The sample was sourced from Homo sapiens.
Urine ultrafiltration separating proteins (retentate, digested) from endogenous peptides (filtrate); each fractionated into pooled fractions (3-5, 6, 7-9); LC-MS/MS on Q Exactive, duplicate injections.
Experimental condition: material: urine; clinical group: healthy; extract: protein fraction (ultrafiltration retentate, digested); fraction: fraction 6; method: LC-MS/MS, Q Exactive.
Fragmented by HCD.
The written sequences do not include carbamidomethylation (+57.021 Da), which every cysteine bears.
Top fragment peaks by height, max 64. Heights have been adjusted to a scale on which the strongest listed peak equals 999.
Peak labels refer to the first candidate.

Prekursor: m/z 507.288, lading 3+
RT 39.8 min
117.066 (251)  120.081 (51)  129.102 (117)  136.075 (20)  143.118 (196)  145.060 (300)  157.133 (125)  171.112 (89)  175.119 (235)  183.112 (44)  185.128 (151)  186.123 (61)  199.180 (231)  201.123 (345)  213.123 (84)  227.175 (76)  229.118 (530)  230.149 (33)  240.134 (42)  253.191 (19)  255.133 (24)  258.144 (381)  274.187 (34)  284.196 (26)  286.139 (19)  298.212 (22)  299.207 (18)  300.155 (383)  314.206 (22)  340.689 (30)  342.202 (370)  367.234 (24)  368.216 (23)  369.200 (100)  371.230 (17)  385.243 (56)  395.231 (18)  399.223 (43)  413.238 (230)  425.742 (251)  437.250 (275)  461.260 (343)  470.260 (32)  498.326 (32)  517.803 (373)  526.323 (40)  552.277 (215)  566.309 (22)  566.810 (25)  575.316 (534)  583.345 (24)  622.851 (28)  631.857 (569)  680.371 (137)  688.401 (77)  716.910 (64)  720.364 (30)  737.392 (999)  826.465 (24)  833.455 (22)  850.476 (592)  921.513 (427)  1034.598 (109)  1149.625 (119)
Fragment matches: 175.119 is y1+; 274.187 is y2+; 437.250 is y3+; 552.277 is y4+; 680.371 is y5+; 340.689 is y5++; 737.392 is y6+; 369.200 is y6++; 850.476 is y7+; 425.742 is y7++; 921.513 is y8+; 461.260 is y8++; 1034.598 is y9+; 517.803 is y9++; 1149.625 is y10+; 575.316 is y10++; 631.857 is y11++; 688.401 is y12++; 716.910 is y13++; 145.060 is b2+; 258.144 is b3+; 371.230 is b4+; 720.364 is y6-NH3+; 833.455 is y7-NH3+; 566.309 is y10-H2O++; 622.851 is y11-H2O++; 240.134 is b3-H2O+; 117.066 is a2+; 230.149 is a3+; 143.118 is GL-CO internal; 157.133 is LA-CO internal; 171.112 is GL internal; 185.128 is LA internal; 186.123 is GK internal; 199.180 is LL-CO internal; 201.123 is LD-CO internal; 227.175 is LL internal; 229.118 is LD internal; 284.196 is GLL internal; 298.212 is LAL internal; 299.207 is LGK internal; 300.155 is DLA internal; 342.202 is LLD internal; 399.223 is GLLD internal; 413.238 is LDLA internal; 136.075 is imm. Y; 566.810 is y10-H2O++ iso1
Ranking:
- SGLLDLALGKDYVR 0.99
Modified residues: none | Molecular formula: C68H114N18O21 | Monoisotopic mass: 1518.8406 Da | Share of listed intensity explained: 94% | Bond coverage: 13 of 13 | Observed mass: 1518.842 Da